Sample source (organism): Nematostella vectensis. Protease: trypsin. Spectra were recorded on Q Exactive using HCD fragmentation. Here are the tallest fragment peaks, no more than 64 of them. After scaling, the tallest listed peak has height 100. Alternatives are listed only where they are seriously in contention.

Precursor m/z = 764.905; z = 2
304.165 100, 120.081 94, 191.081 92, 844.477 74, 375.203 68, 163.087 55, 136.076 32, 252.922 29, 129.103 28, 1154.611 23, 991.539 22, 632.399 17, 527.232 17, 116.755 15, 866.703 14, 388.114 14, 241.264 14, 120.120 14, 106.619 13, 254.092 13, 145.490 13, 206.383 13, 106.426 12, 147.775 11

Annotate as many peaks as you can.
y6 at 632.40, y8 at 844.48, y9 at 991.54, y10 at 1154.61, b1 at 191.08, b2 at 304.17, b3 at 375.20, y1-H2O at 129.10, a1 at 163.09, imm(F) at 120.08, imm(Y) at 136.08

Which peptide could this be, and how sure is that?
(carb)-FIAYFPDITTVAK, probability 0.90

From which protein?
Isochorismatase-like domain-containing protein (NEMVEDRAFT_v1g159424, A7RJ93), residues 28 to 40.

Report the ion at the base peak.
Identity of m/z 304.165: b2 - the first 2 residues (FI), charge 1+.